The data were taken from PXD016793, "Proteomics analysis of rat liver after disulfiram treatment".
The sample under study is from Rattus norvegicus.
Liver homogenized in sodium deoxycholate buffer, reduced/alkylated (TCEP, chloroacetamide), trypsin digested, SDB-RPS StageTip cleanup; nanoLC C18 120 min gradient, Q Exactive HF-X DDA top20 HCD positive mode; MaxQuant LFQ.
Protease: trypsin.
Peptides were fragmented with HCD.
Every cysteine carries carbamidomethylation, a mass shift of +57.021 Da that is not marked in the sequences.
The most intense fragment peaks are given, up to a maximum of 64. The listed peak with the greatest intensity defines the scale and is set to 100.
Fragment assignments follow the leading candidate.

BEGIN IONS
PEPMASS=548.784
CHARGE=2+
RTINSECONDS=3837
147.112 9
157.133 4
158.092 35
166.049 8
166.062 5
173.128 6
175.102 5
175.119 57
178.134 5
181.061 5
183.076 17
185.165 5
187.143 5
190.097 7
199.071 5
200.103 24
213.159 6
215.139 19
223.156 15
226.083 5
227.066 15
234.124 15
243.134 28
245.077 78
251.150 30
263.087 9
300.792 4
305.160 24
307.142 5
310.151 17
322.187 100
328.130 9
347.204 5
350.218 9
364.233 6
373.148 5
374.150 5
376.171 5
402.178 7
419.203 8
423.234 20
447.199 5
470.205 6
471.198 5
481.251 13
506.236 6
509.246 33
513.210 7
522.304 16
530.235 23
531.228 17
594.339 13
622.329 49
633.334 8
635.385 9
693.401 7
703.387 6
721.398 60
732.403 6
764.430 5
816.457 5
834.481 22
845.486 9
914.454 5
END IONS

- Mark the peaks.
  y2 at 263.087, y3 at 376.171, b2 at 200.103, b5 at 509.246, b6 at 622.329, b7 at 721.398, b8 at 834.481, y2-H2O at 245.077, b2-NH3 at 183.076, b7-H2O at 703.387, a5 at 481.251, a6 at 594.339, a7 at 693.401, internal-TAH at 310.151, internal-AHI at 322.187, internal-HIV at 350.218, internal-TAHI at 423.234

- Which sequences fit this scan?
  1. AQTAHIVLED | high, 99%

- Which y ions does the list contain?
  y2 and y3.

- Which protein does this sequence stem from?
  Carbamoyl-phosphate synthase [ammonia], mitochondrial (Cps1, P07756), residues 43 to 52.

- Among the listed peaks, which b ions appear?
  b2, b5, b6, b7 and b8.

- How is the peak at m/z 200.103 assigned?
  Peak m/z 200.103 -> b2: the first 2 residues (AQ), charge 1+.